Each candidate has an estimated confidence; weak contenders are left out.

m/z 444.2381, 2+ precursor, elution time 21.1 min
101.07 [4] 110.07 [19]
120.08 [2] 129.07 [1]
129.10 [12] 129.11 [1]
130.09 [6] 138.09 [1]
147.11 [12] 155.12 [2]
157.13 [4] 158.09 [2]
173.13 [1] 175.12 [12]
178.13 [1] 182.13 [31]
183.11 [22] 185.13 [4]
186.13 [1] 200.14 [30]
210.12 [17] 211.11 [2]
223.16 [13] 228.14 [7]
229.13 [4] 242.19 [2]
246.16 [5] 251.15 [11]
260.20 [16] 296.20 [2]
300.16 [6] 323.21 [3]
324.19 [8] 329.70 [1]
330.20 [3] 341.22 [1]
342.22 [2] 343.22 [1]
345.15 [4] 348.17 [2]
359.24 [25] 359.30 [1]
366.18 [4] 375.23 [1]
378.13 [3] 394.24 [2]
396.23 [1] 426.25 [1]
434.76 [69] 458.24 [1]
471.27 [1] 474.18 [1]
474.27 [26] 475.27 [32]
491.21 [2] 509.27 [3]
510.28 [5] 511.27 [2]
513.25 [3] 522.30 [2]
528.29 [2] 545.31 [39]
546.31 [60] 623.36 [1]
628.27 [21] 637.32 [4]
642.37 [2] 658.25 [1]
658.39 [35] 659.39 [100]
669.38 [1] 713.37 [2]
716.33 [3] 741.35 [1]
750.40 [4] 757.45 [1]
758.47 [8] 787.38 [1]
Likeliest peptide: HIDFDLK 99%
Modifications: none | Calculated monoisotopic mass: 886.4549 Da | Error: +7.6 ppm | Share of listed intensity explained: 18% | Bonds covered: 6 of 6 | Protein's organism: Methanococcus maripaludis | Observed mass: 886.462 Da | Order not shown by the fragments: none
Matched peaks:
m/z 110.07: imm. H
m/z 120.08: imm. F
m/z 129.10: y1-H2O
m/z 130.09: y1-NH3
m/z 147.11: y1
m/z 223.16: a2
m/z 242.19: y2-H2O
m/z 251.15: b2
m/z 260.20: y2
m/z 348.17: b3-H2O
m/z 366.18: b3
m/z 375.23: y3
m/z 513.25: b4
m/z 522.30: y4
m/z 628.27: b5
m/z 637.32: y5
m/z 713.37: a6
m/z 741.35: b6
m/z 750.40: y6
Further peaks fit a co-eluting peptide: QVLADLAR (2+), giving y1 175.12, b2 228.14, y2 246.16, b3 341.22, y3 359.24, y4 474.27, y5 545.31, y6 658.39

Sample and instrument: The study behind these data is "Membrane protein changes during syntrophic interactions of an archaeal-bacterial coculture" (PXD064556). Species listed for the study: Nitratidesulfovibrio vulgaris str. Hildenborough and Methanococcus maripaludis S2. Digested with trypsin. MS instrument: Orbitrap Exploris 480 | fragmentation: HCD.